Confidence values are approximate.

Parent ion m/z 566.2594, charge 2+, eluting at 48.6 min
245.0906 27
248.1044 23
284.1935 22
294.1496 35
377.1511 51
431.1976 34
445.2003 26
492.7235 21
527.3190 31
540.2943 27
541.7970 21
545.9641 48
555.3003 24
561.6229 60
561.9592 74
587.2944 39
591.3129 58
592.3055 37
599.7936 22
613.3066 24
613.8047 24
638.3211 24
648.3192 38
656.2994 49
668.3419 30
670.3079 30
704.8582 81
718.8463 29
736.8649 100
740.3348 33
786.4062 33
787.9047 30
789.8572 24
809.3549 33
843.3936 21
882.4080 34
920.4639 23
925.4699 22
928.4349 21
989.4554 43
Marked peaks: {"y2+ +M[+15.9949]K": 294.1496, "y5+ +FNT": 656.2994, "y8++ +NDV": 492.7235, "b3+ +FND": 377.1511, "y5-CH4SO+": 592.3055, "b2-NH3+": 245.0906}
Peptide matches:
- FNDVFNTM[+15.9949]K [0.90]
Chemical formula: C50H74N12O16S
Theoretical neutral mass: 1130.5066 Da
Matched intensity: 15%
Cleavages seen: 4 of 8
Observed mass: 1130.504 Da
Order taken from the database: N2-D3, F5-T7, M8-K9

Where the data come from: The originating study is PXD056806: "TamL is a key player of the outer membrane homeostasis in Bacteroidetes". Species of origin: Flavobacterium johnsoniae. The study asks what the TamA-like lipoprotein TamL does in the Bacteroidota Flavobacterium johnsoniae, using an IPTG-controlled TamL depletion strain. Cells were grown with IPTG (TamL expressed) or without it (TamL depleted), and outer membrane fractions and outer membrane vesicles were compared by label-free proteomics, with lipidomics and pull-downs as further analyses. Sample details: medium: CYE medium. The proteins were cleaved with trypsin. The instrument was timsTOF Pro.